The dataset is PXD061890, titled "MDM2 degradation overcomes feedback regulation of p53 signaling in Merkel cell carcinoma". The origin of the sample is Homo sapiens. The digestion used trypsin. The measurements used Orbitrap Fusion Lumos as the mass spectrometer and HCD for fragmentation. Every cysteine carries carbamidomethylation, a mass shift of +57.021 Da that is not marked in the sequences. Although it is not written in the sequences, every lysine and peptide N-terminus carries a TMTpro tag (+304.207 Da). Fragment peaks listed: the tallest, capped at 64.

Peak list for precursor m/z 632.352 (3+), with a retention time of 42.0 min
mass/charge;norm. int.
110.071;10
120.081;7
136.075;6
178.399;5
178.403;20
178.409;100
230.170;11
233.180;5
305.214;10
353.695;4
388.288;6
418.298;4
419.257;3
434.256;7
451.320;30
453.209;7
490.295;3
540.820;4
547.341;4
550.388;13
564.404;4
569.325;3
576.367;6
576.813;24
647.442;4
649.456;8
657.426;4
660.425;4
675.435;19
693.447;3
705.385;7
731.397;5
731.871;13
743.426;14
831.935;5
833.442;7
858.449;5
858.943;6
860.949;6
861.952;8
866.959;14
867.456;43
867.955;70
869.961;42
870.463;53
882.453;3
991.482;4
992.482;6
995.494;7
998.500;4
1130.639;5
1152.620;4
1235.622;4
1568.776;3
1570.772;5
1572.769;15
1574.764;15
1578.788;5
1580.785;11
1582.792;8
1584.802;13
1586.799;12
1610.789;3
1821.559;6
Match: ELLGQGIDYEK with a sodium ion in place of a proton (+21.982 Da) (unlocalised) (0.35)
Fragment matches: imm. Y (136.075), whole tag (305.214), b1 (434.256), y1 (451.320), b2 (547.341), b3 (660.425), y10^2 (731.397), y3 (743.426), b8 (1152.620), y8 (1235.622)